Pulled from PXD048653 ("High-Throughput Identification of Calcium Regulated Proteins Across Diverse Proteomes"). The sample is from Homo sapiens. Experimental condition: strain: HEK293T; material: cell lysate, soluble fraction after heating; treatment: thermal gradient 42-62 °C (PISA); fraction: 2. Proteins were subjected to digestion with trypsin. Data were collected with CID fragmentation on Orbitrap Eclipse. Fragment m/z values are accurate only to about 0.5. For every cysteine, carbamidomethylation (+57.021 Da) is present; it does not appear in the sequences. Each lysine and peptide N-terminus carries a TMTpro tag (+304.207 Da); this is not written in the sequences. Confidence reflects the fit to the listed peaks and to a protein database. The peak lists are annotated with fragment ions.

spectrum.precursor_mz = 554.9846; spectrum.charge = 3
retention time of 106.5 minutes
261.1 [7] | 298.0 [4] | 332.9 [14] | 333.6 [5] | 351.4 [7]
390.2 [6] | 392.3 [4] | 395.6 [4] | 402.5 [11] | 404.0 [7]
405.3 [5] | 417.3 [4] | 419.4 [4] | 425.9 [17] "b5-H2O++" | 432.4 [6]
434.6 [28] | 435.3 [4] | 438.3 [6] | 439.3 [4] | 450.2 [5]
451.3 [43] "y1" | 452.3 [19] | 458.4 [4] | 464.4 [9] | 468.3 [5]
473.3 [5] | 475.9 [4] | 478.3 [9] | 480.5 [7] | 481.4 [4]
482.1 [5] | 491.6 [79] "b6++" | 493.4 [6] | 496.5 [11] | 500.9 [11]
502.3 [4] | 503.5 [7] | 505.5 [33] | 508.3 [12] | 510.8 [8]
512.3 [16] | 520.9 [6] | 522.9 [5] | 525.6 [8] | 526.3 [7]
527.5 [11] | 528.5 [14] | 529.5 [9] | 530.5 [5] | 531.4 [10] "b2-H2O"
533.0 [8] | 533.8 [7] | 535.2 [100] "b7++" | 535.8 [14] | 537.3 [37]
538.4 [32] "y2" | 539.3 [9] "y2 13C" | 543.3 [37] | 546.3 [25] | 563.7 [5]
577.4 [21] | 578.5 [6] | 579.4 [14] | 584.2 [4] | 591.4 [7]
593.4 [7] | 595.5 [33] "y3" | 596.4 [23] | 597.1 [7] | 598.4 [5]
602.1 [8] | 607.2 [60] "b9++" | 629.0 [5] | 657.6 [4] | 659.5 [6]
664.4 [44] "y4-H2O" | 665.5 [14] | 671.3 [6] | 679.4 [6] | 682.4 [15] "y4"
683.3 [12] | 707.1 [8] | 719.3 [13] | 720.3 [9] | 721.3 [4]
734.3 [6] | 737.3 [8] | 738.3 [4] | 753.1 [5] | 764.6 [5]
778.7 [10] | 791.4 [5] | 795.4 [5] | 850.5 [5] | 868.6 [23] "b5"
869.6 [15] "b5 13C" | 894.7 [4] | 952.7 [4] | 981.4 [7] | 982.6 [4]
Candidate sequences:
- MLTSMLSGSK | very strong
PTMs: only the fixed ones; Precursor mass error: -1.3 ppm; Explained intensity: 39%; Cleavages seen: 5 of 9; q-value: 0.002; Organism: Homo sapiens; Precursor neutral mass: 1661.932 Da; Order not fixed by the main ion series: M1-M5